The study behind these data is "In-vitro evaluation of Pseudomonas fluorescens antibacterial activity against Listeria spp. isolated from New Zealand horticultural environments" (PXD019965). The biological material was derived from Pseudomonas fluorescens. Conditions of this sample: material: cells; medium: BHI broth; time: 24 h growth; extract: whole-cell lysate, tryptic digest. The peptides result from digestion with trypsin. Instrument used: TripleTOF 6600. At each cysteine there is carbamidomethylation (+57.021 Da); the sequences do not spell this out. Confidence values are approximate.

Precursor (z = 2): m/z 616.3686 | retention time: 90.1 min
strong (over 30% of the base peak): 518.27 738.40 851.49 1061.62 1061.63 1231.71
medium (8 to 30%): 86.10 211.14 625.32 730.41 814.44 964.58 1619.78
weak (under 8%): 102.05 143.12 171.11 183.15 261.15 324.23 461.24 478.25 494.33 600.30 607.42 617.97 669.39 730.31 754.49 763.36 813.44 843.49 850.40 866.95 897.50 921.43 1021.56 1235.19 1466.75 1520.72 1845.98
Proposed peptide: VAPLLLFTETK [0.99]
Formula: C59H98N12O16 | Calculated mass: 1230.7224 Da | Error: +0.2 ppm | Bonds covered: 6 of 10 | Measured neutral mass: 1230.723 Da
Marked peaks:
mz,ion
86.10,imm. L/I
143.12,a2
171.11,b2
324.23,int PLL
478.25,y4
494.33,b5
607.42,b6
625.32,y5
738.40,y6
754.49,b7
851.49,y7
964.58,y8
1061.62,y9